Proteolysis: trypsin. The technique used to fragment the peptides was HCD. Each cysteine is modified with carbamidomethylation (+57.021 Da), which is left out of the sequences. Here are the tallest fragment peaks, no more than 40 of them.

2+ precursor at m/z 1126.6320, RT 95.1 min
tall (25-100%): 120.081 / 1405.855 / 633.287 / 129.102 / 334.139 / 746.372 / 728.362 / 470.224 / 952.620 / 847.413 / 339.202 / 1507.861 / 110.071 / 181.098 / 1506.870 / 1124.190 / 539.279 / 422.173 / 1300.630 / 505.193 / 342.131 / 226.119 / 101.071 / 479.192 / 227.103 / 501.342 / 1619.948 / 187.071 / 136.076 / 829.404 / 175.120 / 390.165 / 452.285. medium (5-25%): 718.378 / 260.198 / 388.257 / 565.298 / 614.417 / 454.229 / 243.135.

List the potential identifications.
YPEDKITPENLPQILLQLK
Conf.: very strong
Competing matches: none found

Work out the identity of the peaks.
101.071 [immonium Q]; 129.102 [y1-18]; 136.076 [immonium Y]; 226.119 [internal PQ]; 227.103 [internal PE]; 260.198 [y2]; 339.202 [internal LPQ]; 342.131 [internal PED]; 388.257 [y3]; 390.165 [b3]; 452.285 [internal LPQI]; 454.229 [internal PENL]; 470.224 [internal PEDK]; 501.342 [y4]; 505.193 [b4]; 614.417 [y5]; 633.287 [b5]; 718.378 [a6]; 728.362 [b6-18]; 746.372 [b6]; 829.404 [b7-18]; 847.413 [b7]; 952.620 [y8]; 1300.630 [b11]; 1405.855 [y12]; 1506.870 [y13]; 1507.861 [y13 13C]; 1619.948 [y14]

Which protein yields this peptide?
Matrin-3 (MATR3, P43243, Homo sapiens), residues 128 to 146.

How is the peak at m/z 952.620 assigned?
The annotation at m/z 952.620 is y8, which stands for the last 8 residues (PQILLQLK), charge 1+.